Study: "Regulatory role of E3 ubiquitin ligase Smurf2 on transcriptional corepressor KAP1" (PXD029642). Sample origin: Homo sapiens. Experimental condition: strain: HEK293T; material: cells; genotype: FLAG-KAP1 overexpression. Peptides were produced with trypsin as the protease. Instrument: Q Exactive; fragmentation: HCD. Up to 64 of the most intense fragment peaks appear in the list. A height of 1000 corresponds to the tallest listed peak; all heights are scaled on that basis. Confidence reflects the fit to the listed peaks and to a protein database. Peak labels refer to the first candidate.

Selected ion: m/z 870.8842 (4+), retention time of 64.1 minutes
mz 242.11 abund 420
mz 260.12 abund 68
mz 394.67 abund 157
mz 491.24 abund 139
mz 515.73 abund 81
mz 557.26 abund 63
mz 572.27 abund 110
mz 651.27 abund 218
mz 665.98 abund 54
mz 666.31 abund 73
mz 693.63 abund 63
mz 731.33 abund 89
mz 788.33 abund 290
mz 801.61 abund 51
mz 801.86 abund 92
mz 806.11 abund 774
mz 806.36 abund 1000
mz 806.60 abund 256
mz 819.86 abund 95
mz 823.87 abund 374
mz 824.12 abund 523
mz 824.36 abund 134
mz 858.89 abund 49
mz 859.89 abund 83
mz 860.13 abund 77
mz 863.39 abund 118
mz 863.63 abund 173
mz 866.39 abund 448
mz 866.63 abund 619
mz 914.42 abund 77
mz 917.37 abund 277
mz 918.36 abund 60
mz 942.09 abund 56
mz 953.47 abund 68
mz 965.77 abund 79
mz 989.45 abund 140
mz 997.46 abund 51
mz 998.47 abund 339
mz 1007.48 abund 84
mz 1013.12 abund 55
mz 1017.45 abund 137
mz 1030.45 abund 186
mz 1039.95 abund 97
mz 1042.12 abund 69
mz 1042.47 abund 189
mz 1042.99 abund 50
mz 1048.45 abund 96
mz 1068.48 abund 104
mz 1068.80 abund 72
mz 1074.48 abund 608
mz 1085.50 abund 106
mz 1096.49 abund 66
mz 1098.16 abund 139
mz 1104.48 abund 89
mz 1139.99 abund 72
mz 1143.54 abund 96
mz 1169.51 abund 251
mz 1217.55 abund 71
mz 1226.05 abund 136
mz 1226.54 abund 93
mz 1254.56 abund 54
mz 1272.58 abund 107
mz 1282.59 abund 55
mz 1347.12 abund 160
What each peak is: none made
Hits: unknown